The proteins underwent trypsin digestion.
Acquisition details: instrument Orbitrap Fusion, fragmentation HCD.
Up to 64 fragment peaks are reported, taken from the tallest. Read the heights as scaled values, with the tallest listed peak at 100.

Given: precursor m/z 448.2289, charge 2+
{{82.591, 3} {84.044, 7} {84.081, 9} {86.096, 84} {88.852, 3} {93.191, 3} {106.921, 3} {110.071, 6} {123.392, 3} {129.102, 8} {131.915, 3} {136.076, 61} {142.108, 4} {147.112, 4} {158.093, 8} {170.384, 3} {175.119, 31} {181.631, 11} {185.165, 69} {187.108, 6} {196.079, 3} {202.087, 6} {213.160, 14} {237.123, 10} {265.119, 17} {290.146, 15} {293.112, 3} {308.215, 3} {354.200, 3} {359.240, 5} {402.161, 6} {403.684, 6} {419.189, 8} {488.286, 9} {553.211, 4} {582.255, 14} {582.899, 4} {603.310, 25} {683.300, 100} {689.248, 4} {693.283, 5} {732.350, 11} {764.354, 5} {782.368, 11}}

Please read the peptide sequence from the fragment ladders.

The precursor is at m/z 448.2289, its charge is 2+, and its neutral mass is 894.443 Da.

y ladder, starting at 19.018 for water plus a proton, read from the C-terminus:
y1 175.119: +156.101 = R
y2 290.146: +115.027 = D
y3 419.189: +129.043 = E
y4 582.255: +163.066 = Y
y5 683.300: +101.045 = T
y6 782.368: +99.068 = V
Subtract the last y ion from the whole peptide (MH+): 113.08 = L/I

The peptide LVTYEDR is the match, with a theoretical mass of 894.445 Da. These steps cannot tell L from I.

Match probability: 99%
Annotation: {"84.04": "immonium E-H2O", "86.10": "immonium L/I", "136.08": "immonium Y", "158.09": "y1-NH3", "175.12": "y1", "185.17": "a2", "213.16": "b2", "237.12": "internal TY-CO", "265.12": "internal TY", "290.15": "y2", "293.11": "internal YE", "402.16": "y3-NH3", "419.19": "y3", "582.26": "y4", "683.30": "y5", "764.35": "y6-H2O", "782.37": "y6"}